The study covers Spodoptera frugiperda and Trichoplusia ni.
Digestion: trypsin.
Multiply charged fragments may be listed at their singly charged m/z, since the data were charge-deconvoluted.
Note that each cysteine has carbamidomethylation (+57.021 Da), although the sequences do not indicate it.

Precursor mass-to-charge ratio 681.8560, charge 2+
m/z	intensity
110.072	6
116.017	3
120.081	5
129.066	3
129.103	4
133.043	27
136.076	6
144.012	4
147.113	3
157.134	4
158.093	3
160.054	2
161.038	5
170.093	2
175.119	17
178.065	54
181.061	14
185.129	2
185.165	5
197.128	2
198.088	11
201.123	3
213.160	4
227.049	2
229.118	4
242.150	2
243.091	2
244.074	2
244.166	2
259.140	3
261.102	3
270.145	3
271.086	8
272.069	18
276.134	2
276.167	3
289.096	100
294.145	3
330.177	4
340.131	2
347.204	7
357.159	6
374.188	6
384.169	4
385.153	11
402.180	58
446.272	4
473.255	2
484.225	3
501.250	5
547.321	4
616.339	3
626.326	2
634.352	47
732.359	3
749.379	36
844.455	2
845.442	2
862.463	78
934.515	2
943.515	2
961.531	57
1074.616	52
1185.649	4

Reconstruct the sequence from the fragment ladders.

The precursor appears at m/z 681.8560 with charge 2+; its neutral mass is 1361.697 Da.

y ions in order from the C-terminus, measured from water plus a proton (19.018):
y1 175.119: +156.101 = R
y2 276.167: +101.048 = T
y3 347.204: +71.037 = A
y4 446.272: +99.068 = V
y5 547.321: +101.049 = T
y6 634.352: +87.031 = S
y7 749.379: +115.027 = D
y8 862.463: +113.084 = L/I
y9 961.531: +99.068 = V
y10 1074.616: +113.085 = L/I
MH+ exceeds the last y ion by 288.09, corresponding to a gap that fits C(+57.02) + Q (order open)

We read the b series from the N-terminus, starting from a proton (1.007):
b2 289.096: +288.089 = a gap that fits C(+57.02) + Q (order open)
b3 402.180: +113.084 = L/I
b4 501.250: +99.070 = V

Reading, N- to C-terminus: <gap 288.089>LVLDSTVATR (unresolved stretches are given as masses). Each L may be isoleucine.

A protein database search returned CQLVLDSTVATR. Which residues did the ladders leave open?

Gap 288.089 -> C[Carbamidomethyl]Q (288.089)
Peptide mass: 1361.697 Da (calculated).

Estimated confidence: 0.99
Annotated peaks: 133.043 a1, 158.093 y1-NH3, 175.119 y1, 185.165 int. LV-CO, 201.123 int. TV, 213.160 int. LV, 229.118 int. LD, 242.150 int. QL, 259.140 y2-NH3, 261.102 a2, 271.086 b2-H2O, 272.069 b2-NH3, 276.167 y2, 289.096 b2, 330.177 y3-NH3, 347.204 y3, 374.188 a3, 384.169 b3-H2O, 385.153 b3-NH3, 402.180 b3, 446.272 y4, 473.255 a4, 484.225 b4-NH3, 501.250 b4, 547.321 y5, 616.339 y6-H2O, 634.352 y6, 732.359 y7-NH3, 749.379 y7, 844.455 y8-H2O, 845.442 y8-NH3, 862.463 y8, 943.515 y9-H2O, 961.531 y9, 1074.616 y10, 1185.649 y11-NH3